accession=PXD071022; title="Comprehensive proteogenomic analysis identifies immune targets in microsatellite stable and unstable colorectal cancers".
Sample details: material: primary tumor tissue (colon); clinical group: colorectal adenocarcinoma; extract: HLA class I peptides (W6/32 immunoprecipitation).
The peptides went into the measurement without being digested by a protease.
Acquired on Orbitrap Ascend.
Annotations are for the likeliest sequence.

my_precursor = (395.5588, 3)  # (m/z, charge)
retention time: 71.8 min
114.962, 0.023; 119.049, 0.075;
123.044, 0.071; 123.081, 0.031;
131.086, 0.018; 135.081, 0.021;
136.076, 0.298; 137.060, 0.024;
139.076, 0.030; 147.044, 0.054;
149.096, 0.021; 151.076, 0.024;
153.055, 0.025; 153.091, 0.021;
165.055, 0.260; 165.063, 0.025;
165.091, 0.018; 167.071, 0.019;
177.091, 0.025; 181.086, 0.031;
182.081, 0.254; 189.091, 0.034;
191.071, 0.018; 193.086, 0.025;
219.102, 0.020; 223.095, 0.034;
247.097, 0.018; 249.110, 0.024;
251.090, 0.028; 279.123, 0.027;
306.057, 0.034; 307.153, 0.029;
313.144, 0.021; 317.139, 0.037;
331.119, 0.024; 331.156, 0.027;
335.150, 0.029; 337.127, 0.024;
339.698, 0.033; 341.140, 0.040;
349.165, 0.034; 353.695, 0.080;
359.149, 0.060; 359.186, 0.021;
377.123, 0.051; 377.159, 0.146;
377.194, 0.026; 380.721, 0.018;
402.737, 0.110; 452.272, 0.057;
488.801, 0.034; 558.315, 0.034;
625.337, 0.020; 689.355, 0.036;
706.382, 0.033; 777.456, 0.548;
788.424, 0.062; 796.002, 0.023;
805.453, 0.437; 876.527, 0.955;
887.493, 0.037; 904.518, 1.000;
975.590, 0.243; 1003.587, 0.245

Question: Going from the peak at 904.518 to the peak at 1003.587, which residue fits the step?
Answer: The gap comes to 99.069. The residue that fits is valine (V), residue mass 99.068.

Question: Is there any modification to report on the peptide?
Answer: No modifications to list.

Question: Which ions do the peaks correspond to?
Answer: 904.518: b(7) | 876.527: a(7) | 777.456: a(6) | 805.453: b(6) | 136.076: Y immonium | 182.081: y(1) | 1003.587: b(8) | 975.590: a(8) | 353.695: b(5)^2 | 788.424: b(6)-NH3 | 887.493: b(7)-NH3 | 689.355: b(5)-NH3 | 558.315: b(4)-NH3 | 706.382: b(5)

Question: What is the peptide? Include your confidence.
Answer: RVRYMVVVY (high)